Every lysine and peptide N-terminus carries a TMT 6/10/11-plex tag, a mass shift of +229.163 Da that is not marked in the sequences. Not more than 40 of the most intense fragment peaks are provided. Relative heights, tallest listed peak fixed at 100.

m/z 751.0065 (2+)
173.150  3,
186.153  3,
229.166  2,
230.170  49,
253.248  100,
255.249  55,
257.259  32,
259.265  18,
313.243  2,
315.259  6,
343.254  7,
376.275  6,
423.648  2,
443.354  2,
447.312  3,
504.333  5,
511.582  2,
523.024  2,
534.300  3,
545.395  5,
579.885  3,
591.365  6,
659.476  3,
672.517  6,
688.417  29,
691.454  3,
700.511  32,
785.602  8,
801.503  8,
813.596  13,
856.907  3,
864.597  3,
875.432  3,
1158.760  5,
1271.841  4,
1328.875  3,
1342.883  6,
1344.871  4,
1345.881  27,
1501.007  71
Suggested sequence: IKLPSGAK (99%)
Molecular formula: C61[13C]12H128N13[15N]3O16
Theoretical neutral mass: 1500.0008 Da
Precursor mass error: -1.6 ppm
Matched intensity: 47%
Organism: Pisum sativum
Precursor neutral mass: 1499.998 Da
Order not shown by the fragments: none
Annotation:
230.17 whole tag
315.26 a1
343.25 b1
376.28 y1
447.31 y2
504.33 y3
579.89 y7^2+
591.37 y4
672.52 a2
688.42 y5
700.51 b2
785.60 a3
801.50 y6
813.60 b3
1158.76 y7
1501.01 precursor

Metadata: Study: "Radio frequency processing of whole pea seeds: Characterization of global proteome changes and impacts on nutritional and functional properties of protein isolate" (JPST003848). The sample was obtained from Lathyrus oleraceus subsp. oleraceus. Sample details: material: seed protein isolate. Digestion protease: trypsin. Recorded on Q Exactive.